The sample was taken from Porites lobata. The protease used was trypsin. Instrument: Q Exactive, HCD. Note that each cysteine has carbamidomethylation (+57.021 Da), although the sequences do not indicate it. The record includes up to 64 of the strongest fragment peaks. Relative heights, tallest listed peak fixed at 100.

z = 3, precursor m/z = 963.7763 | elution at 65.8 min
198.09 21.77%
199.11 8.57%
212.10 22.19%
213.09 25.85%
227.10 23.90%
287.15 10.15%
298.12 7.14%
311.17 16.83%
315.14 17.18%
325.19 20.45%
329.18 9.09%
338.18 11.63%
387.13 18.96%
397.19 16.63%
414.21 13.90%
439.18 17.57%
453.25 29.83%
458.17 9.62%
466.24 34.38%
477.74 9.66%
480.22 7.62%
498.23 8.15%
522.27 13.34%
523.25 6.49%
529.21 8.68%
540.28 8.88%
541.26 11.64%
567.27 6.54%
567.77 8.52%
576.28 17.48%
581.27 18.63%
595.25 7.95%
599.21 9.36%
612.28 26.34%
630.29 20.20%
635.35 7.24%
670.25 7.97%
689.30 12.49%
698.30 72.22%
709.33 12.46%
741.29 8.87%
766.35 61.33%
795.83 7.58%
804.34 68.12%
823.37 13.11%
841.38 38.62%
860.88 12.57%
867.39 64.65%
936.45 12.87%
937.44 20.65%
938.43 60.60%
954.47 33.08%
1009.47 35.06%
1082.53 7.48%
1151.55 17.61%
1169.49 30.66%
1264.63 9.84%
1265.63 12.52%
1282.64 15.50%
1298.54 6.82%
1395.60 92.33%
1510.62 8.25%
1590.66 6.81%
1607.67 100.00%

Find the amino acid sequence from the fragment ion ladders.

The precursor m/z of 963.7763 at charge 3+ translates to a neutral mass of 2888.307 Da.

y fragments, read from the C-terminus, starting with one water and one proton (19.018):
y2 338.18: +319.16 = a gap that could be R + Y
y3 466.24: +128.06 = Q
y4 581.27: +115.03 = D
y5 709.33: +128.06 = Q
y6 766.35: +57.02 = G
y7 867.39: +101.04 = T
y8 938.43: +71.04 = A
y9 1009.47: +71.04 = A
y10 1169.49: +160.02 = C(+57.02)
y11 1298.54: +129.05 = E
y12 1395.60: +97.06 = P
y13 1510.62: +115.02 = D
y14 1607.67: +97.05 = P
Between the last y ion and the whole peptide (MH+): 1281.64 = a stretch of undetermined residues

b series, read from the N-terminus, beginning at a proton (1.007):
b2 315.14: +314.13 = a gap that could be Q + W
b3 414.21: +99.07 = V
b5 630.29: +216.08 = a gap that could be D + T, or E + S
b7 841.38: +211.09 = a gap that could be N + P
b8 954.47: +113.09 = L/I
b9 1082.53: +128.06 = Q
b11 1282.64: +200.11 = a gap that could be L/I + S, or T + V

The steps fix <gap 314.13>V<gap 216.08><gap 211.09>LQ<gap 200.11>PDPECAATGQDQ<gap 319.16>, where a mass stands for residues that they leave open. Leu and Ile weigh the same, so both are written L.

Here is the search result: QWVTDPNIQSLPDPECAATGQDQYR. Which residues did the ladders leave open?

Gap 314.13 -> QW (314.138)
Gap 216.08 -> TD (216.075)
Gap 211.09 -> PN (211.096)
Gap 200.11 -> SL (200.116)
Gap 319.16 -> YR (319.164)
Total: 2888.304 Da calculated, 2888.307 Da from the precursor.

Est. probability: 99%
Peak annotations:
1607.67: y(14)
1395.60: y(12)
698.30: y(12)^2
804.34: y(14)^2
867.39: y(7)
766.35: y(6)
938.43: y(8)
841.38: b(7)
1009.47: y(9)
466.24: y(3)
954.47: b(8)
1169.49: y(10)
453.25: PNIQ internal
612.28: b(5)-18
213.09: DP internal
227.10: PE internal
212.10: PN internal
937.44: b(8)-17
325.19: PNI internal
630.29: b(5)
387.13: PEC internal
581.27: y(4)
1151.55: b(10)-18
439.18: PDPE internal
315.14: b(2)
311.17: IQS-18 internal
397.19: b(3)-17
1282.64: b(11)
414.21: b(3)
823.37: b(7)-18
936.45: b(8)-18
860.88: y(15)^2
1265.63: b(11)-18+i
689.30: y(12)-18^2
709.33: y(5)
338.18: y(2)
287.15: a(2)
1264.63: b(11)-18
458.17: PECA internal
599.21: PDPEC internal
329.18: IQS internal
540.28: PNIQS internal
529.21: PECAA internal
199.11: PE-28 internal
1510.62: y(13)
498.23: b(4)-17
670.25: PDPECA internal
795.83: y(14)-17^2
1082.53: b(9)
298.12: b(2)-17
1298.54: y(11)
1590.66: y(14)-17